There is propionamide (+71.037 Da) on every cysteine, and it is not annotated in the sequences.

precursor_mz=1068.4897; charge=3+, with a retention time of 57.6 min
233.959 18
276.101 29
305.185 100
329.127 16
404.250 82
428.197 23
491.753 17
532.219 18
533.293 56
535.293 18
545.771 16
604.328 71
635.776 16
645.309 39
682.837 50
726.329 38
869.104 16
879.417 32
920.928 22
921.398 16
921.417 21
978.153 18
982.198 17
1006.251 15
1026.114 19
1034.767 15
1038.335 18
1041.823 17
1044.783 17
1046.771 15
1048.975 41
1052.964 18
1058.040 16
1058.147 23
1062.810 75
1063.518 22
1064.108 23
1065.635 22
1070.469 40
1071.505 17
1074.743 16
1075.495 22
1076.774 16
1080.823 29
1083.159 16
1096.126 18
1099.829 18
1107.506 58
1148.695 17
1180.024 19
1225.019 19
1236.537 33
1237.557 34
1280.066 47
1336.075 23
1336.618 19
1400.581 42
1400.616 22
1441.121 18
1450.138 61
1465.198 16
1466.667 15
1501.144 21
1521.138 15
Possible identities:
  CTAGQILSHPWVSDDASQENNM(ox)QAEVTGK - fairly high
PTMs: oxidation on M22
Formula: C132H207N39O50S2
Matched intensity: 53%
Protein: Serine/threonine-protein kinase DCLK2 (DCLK2, Q8N568)
Protein positions: 640-668
Residues whose order the peaks leave open: C1-T2, A3-Q5, L7-S8, H9-V12, S13-A16, S17-Q18, M22-Q23, T27-K29
Annotated peaks:
233.959 18 ?
276.101 29 b2
305.185 100 y3
329.127 16 b3-H2O
404.250 82 y4
428.197 23 ?
491.753 17 ?
532.219 18 b5
533.293 56 y5
535.293 18 ?
545.771 16 ?
604.328 71 y6
635.776 16 ?
645.309 39 b6
682.837 50 b12++
726.329 38 y13++
869.104 16 ?
879.417 32 y8
920.928 22 ?
921.398 16 ?
921.417 21 ?
978.153 18 ?
982.198 17 ?
1006.251 15 ?
1026.114 19 ?
1034.767 15 ?
1038.335 18 ?
1041.823 17 ?
1044.783 17 ?
1046.771 15 ?
1048.975 41 b19++
1052.964 18 ?
1058.040 16 ?
1058.147 23 ?
1062.810 75 prec-NH3+++
1063.518 22 ?
1064.108 23 ?
1065.635 22 ?
1070.469 40 ?
1071.505 17 ?
1074.743 16 ?
1075.495 22 ?
1076.774 16 ?
1080.823 29 ?
1083.159 16 ?
1096.126 18 ?
1099.829 18 ?
1107.506 58 y10
1148.695 17 ?
1180.024 19 y21++
1225.019 19 ?
1236.537 33 y11
1237.557 34 ?
1280.066 47 y23++
1336.075 23 b24++
1336.618 19 y24++
1400.581 42 ?
1400.616 22 b25++
1441.121 18 b26-H2O++
1450.138 61 b26++
1465.198 16 ?
1466.667 15 ?
1501.144 21 ?
1521.138 15 ?

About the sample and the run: Species: Homo sapiens. Experimental condition: material: cerebral cortex; clinical group: chronic traumatic encephalopathy; extract: sarkosyl-insoluble fraction. Protease for the digest: trypsin. Spectrometer: timsTOF Pro.